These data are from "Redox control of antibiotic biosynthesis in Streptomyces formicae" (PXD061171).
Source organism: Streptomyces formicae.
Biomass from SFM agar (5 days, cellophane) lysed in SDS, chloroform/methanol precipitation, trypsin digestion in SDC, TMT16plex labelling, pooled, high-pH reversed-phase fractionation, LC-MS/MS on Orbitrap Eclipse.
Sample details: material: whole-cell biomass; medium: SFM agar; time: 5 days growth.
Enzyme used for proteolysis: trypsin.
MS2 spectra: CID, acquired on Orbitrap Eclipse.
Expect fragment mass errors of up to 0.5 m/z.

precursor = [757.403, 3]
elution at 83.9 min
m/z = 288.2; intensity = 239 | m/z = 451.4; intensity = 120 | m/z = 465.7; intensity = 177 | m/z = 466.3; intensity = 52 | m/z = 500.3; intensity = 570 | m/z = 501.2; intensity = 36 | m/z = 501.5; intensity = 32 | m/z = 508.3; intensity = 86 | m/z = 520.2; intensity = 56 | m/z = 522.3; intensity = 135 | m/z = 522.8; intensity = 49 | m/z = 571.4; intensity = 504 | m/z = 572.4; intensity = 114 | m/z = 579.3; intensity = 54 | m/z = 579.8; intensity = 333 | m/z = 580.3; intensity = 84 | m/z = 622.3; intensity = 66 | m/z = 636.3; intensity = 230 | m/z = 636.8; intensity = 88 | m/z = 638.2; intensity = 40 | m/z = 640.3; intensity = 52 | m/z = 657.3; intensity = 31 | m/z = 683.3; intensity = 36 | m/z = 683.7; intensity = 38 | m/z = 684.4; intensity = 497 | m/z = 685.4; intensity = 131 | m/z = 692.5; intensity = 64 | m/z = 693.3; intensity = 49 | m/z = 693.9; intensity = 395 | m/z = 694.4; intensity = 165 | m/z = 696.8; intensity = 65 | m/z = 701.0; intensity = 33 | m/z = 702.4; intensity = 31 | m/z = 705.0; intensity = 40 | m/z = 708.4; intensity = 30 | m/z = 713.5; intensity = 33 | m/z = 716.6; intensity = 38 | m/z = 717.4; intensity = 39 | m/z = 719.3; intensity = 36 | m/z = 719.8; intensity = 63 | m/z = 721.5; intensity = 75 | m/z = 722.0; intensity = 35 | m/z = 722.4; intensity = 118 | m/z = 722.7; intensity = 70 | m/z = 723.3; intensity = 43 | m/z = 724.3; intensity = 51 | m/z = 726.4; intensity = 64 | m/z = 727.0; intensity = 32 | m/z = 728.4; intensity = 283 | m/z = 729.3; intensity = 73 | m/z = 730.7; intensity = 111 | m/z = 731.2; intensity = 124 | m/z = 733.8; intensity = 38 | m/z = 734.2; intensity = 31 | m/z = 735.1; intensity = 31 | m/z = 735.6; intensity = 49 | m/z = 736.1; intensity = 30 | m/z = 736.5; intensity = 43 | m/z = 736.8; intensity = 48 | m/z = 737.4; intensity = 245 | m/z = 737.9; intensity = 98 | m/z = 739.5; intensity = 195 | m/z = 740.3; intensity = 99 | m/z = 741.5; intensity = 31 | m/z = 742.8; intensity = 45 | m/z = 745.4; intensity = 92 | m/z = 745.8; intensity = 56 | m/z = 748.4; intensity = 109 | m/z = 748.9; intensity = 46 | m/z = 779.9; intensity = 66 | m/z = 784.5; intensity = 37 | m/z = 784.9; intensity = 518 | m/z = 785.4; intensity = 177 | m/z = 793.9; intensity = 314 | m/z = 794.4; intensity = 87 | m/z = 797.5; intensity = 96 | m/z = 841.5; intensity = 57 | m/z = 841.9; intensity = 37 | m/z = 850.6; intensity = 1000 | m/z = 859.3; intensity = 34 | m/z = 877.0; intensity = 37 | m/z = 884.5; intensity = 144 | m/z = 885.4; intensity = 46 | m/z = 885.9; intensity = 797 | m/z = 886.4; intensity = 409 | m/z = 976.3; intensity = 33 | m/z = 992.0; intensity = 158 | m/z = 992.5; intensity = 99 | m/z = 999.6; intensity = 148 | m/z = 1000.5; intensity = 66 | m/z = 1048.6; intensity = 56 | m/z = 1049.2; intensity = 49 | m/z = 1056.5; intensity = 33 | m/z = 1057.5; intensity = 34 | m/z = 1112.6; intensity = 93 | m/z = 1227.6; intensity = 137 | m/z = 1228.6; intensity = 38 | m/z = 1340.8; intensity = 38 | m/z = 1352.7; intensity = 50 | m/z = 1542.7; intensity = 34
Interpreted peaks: [(288.2, "y(2)"), (500.3, "y(4)"), (571.4, "y(5)"), (684.4, "y(6)"), (797.5, "y(7)"), (884.5, "y(8)"), (999.6, "y(9)"), (1112.6, "y(10)"), (1227.6, "y(11)"), (1340.8, "y(12)"), (520.2, "b(2)"), (465.7, "b(6) 2+"), (522.3, "b(7) 2+"), (579.8, "b(8) 2+"), (636.3, "b(9) 2+"), (693.9, "b(10) 2+"), (737.4, "b(11) 2+"), (793.9, "b(12) 2+"), (850.6, "b(13) 2+"), (885.9, "b(14) 2+"), (992.0, "b(16) 2+"), (1048.6, "b(17) 2+"), (784.9, "b(12)-H2O 2+"), (501.2, "y(4) M+1"), (572.4, "y(5) M+1"), (685.4, "y(6) M+1"), (885.4, "y(8) M+1"), (1000.5, "y(9) M+1"), (1228.6, "y(11) M+1")]
ID: (tmtpro)-SQHASDIDLDSLLAPDIR
Probability: 0.99
Mods: a TMTpro tag on the N-terminus | Formula: C91[13C]7H161N25[15N]2O34 | Monoisotopic mass: 2269.1875 Da | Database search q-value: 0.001 | Measured neutral mass: 2269.187 Da | Peptide ends: one end was not made by the enzyme